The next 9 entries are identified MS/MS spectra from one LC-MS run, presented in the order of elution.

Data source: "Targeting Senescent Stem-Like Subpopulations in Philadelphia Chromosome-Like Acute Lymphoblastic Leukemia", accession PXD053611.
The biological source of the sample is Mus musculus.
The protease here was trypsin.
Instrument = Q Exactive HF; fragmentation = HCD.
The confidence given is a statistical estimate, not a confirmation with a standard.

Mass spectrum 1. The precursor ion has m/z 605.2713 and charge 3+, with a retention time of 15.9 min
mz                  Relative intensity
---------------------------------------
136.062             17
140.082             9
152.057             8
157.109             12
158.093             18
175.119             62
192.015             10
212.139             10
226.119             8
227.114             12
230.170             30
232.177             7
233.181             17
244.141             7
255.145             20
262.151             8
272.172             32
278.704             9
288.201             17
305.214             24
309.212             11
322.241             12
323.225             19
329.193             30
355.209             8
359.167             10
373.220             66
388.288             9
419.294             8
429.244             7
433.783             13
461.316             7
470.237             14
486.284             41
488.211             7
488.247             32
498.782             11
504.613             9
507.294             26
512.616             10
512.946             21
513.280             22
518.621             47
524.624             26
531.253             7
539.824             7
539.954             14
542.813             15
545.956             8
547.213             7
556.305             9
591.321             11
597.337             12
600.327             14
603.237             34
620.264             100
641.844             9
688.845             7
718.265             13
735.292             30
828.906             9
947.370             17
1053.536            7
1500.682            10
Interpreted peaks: 175.119: y1; 272.172: y2; 373.220: y3; 488.247: y4; 461.316: b1; 309.212: b2++; 157.109: y1-H2O; 158.093: y1-NH3; 255.145: y2-NH3; 355.209: y3-H2O; 470.237: y4-H2O; 305.214: cleaved tag
Peptide call: (+304.21)-RRS(+79.97)M(+15.99)S(+79.97)IDDTPR
Match probability: 95%
Could also be: -

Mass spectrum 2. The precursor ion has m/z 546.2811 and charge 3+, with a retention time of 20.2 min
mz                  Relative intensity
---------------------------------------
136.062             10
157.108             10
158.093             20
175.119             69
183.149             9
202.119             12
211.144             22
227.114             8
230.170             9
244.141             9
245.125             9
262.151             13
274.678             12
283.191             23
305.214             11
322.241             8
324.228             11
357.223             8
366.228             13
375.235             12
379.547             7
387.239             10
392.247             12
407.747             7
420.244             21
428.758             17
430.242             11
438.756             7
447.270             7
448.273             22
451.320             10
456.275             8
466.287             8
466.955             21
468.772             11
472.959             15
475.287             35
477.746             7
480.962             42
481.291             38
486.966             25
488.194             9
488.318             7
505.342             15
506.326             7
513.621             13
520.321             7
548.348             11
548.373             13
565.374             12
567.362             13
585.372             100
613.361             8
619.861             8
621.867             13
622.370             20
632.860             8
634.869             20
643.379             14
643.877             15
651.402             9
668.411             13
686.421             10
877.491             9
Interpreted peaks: 175.119: y1; 262.151: y2; 375.235: y3; 488.318: y4; 585.372: y5; 392.247: b1; 548.348: b2; 274.678: b2++; 157.108: y1-H2O; 158.093: y1-NH3; 244.141: y2-H2O; 245.125: y2-NH3; 357.223: y3-H2O; 567.362: y5-H2O; 668.411: y6-H3PO4; 387.239: b4-H3PO4++; 477.746: b5-H3PO4++; 513.621: parent-H3PO4+++; 324.228: int. PLI; 305.214: cleaved tag
Peptide call: (+304.21)-SRS(+79.97)RT(+79.97)PLISR
Match probability: 98%
Could also be: -

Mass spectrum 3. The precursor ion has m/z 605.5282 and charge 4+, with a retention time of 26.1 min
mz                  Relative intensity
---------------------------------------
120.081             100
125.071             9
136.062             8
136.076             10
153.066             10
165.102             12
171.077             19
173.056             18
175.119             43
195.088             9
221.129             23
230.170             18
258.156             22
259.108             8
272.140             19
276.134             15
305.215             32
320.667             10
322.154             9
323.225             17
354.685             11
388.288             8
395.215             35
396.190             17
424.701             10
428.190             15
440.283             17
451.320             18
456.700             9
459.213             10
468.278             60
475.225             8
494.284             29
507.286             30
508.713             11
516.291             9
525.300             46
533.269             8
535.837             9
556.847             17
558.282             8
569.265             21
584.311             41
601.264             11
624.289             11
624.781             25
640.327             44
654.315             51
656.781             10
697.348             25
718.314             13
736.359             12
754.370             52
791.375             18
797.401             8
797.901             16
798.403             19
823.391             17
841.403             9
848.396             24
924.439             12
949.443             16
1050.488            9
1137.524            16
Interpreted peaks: 175.119: y1; 322.154: y2; 459.213: y3; 558.282: y4; 468.278: b1; 525.300: b2; 640.327: b3; 697.348: b4; 754.370: b5; 841.403: b6; 258.156: y2-CH4SO; 153.066: y2-NH3++; 395.215: y3-CH4SO; 494.284: y4-CH4SO; 656.781: y11-H2O++; 507.286: b2-H2O; 736.359: b5-H2O; 823.391: b6-H2O; 924.439: b7-H2O; 440.283: a1; 601.264: parent-NH3++++; 173.056: int. GD; 195.088: int. GH; 276.134: int. FQ; 120.081: F immonium; 136.076: Y immonium; 305.215: cleaved tag
Peptide call: [+304.2071]-YGDGGSTFQSTTGHC[+58.0055]VHM[+15.9949]R
Match probability: 90%
Could also be: -

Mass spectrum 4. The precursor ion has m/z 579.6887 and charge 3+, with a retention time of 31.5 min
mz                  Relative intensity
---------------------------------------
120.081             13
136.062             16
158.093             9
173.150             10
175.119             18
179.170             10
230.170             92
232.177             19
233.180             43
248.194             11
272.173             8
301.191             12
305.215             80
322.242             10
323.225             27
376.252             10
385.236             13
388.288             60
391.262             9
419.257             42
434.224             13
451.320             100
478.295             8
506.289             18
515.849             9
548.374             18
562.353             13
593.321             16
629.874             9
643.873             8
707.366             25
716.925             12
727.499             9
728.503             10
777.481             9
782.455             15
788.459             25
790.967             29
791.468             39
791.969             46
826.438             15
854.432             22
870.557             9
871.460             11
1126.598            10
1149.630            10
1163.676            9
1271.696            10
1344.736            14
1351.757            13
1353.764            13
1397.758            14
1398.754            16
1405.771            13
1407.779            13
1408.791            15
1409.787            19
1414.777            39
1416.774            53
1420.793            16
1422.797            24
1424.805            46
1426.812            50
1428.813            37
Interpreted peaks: 451.320: y1; 515.849: y3++; 419.257: b1; 506.289: b2; 593.321: b3; 707.366: b4; 854.432: b5; 643.873: b6++; 391.262: a1; 478.295: a2; 826.438: a5; 120.081: F immonium; 305.215: cleaved tag
Peptide call: (+304.21)-NSSNFK(+304.21)K(+304.21)
Match probability: 98%
Could also be: -

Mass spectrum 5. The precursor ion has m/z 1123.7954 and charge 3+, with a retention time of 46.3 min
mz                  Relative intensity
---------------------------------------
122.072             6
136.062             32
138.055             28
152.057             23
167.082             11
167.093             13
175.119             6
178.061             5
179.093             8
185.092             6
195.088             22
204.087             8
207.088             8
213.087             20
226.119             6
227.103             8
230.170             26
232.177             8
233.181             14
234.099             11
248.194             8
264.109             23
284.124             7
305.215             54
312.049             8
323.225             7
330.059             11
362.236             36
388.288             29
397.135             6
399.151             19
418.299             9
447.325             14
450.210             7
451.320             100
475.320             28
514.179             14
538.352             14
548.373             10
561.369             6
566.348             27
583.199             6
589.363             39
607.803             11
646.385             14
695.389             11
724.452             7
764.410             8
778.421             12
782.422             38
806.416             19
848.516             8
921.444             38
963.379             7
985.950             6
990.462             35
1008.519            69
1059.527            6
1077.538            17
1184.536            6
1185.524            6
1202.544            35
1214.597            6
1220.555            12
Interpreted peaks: 451.320: y1; 566.348: y2; 695.389: y3; 782.422: y4; 1008.519: y6; 362.236: b1; 475.320: b2; 589.363: b3; 646.385: b4; 764.410: y4-H2O; 1077.538: y7-H3PO4; 1214.597: y8-H3PO4; 607.803: y8-H3PO4++; 985.950: y16-H3PO4++; 447.325: a2; 561.369: a3; 284.124: int. PDA; 399.151: int. DPDA; 514.179: int. PDADD; 305.215: cleaved tag
Peptide call: [+304.2071]-GLNGC[+58.0055]DS[+79.9663]PDPDADDSVGHS[+79.9663]PESEDK[+304.2071]
Match probability: 90%
Could also be: -

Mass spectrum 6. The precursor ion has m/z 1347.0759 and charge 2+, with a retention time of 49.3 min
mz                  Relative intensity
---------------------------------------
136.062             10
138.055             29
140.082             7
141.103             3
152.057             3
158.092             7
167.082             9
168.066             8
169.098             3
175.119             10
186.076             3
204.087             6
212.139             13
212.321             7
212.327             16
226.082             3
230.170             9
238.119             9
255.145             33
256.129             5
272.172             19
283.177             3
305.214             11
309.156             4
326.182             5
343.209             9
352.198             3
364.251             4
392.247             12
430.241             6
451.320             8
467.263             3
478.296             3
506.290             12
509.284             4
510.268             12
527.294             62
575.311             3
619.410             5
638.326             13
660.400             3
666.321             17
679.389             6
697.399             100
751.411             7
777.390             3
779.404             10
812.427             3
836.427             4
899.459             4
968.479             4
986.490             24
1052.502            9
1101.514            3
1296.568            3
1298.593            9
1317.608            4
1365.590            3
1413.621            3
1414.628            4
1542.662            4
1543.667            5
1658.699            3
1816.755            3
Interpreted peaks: 175.119: y1; 272.172: y2; 343.209: y3; 430.241: y4; 527.294: y5; 697.399: y7; 812.427: y8; 899.459: y9; 986.490: y10; 1101.514: y11; 392.247: b1; 506.290: b2; 158.092: y1-NH3; 255.145: y2-NH3; 326.182: y3-NH3; 509.284: y5-H2O; 510.268: y5-NH3; 679.389: y7-H2O; 968.479: y10-H2O; 1298.593: y13-H3PO4; 1413.621: y14-H3PO4; 1542.662: y15-H3PO4; 364.251: a1; 478.296: a2; 141.103: int. AP-CO; 169.098: int. AP; 238.119: int. PSA-H2O; 256.129: int. PSA; 305.214: cleaved tag; 1414.628: y14-H3PO4 isotope; 1543.667: y15-H3PO4 isotope
Peptide call: [+304.2071]-SNC[+58.0055]LGTDEDS[+79.9663]QDSSDGIPSAPR
Match probability: 90%
Could also be: -

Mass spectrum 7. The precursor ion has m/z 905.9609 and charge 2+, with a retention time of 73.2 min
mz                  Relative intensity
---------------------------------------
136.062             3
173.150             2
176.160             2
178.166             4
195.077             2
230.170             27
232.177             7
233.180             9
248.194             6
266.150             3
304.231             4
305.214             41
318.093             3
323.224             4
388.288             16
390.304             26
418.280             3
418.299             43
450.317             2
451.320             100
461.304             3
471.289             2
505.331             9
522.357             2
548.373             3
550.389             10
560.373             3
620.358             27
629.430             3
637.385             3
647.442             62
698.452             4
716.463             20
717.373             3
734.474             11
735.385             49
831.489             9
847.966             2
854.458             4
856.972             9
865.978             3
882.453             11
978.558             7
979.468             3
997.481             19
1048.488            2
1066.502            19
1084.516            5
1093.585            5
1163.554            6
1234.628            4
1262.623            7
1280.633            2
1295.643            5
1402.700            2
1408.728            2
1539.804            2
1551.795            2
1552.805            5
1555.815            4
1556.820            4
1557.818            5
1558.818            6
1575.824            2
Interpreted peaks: 451.320: y1; 550.389: y2; 647.442: y3; 418.299: b1; 505.331: b2; 620.358: b3; 735.385: b4; 882.453: b5; 997.481: b6; 629.430: y3-H2O; 716.463: y4-H3PO4; 831.489: y5-H3PO4; 978.558: y6-H3PO4; 1093.585: y7-H3PO4; 1295.643: y9-H3PO4; 717.373: b4-H2O; 979.468: b6-H2O; 1066.502: b7-H3PO4; 1163.554: b8-H3PO4; 1262.623: b9-H3PO4; 390.304: a1; 854.458: a5; 856.972: parent-H3PO4++; 318.093: int. SDD; 305.214: cleaved tag
Peptide call: (+304.21)-LSDDFDS(+79.97)PVK(+304.21)
Match probability: 99%
Could also be: -

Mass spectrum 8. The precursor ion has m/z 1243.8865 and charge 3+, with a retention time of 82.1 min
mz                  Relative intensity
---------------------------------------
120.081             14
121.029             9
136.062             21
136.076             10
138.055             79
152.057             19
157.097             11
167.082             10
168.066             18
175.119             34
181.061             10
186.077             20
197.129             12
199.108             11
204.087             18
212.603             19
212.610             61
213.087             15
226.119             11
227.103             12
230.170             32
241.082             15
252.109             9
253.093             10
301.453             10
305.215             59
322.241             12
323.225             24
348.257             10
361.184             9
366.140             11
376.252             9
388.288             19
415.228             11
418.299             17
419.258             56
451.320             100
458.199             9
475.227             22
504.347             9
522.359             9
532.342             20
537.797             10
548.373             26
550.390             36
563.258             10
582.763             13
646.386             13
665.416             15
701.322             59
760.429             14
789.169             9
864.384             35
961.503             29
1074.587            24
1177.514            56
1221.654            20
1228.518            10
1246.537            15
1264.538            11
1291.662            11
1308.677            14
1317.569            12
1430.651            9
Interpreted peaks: 175.119: y1; 361.184: y3; 475.227: y4; 701.322: y6; 864.384: y7; 1177.514: y10; 419.258: b1; 532.342: b2; 646.386: b3; 760.429: b4; 961.503: b6; 1074.587: b7; 1221.654: b8; 1308.677: b9; 458.199: y4-NH3; 1246.537: y11-H3PO4; 1317.569: y12-H3PO4; 1430.651: y13-H3PO4; 1291.662: b9-NH3; 504.347: a2; 563.258: int. PVNHD; 120.081: F immonium; 136.076: Y immonium; 305.215: cleaved tag
Peptide call: (+304.21)-NLNNSNLFSPVNHDSEDLAS(+79.97)PSEYPENGER
Match probability: 90%
Could also be: -

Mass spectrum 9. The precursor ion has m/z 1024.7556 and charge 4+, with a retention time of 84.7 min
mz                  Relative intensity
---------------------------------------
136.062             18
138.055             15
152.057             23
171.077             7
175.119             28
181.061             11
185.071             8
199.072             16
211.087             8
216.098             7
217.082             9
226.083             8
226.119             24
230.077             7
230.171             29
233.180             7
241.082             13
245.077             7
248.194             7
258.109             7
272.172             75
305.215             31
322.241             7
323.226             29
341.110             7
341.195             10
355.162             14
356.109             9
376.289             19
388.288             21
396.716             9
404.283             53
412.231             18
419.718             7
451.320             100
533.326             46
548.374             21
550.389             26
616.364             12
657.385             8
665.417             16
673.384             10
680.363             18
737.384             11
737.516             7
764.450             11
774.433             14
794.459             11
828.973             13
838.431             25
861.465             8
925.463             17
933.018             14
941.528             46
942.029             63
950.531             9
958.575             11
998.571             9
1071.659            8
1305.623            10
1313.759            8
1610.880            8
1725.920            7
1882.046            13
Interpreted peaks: 175.119: y1; 272.172: y2; 404.283: b1; 533.326: b2; 680.363: b3; 737.384: b4; 838.431: b5; 925.463: b6; 341.195: y3-H3PO4; 412.231: y4-H3PO4; 958.575: y6-H3PO4; 1071.659: y7-H3PO4; 1313.759: y9-H3PO4; 657.385: y9-H3PO4++; 764.450: y11-H3PO4++; 828.973: y12-H3PO4++; 1882.046: y14-H3PO4; 941.528: y14-H3PO4++; 616.364: b3-CH4SO; 673.384: b4-CH4SO; 774.433: b5-CH4SO; 861.465: b6-CH4SO; 1305.623: b10-CH4SO; 376.289: a1; 355.162: int. PQE; 305.215: cleaved tag; 942.029: y14-H3PO4++ isotope
Peptide call: (+304.21)-VEM(+15.99)GTSSQNDVDM(+15.99)SWIPQETLNQINK(+304.21)AS(+79.97)PR
Match probability: 90%
Could also be: -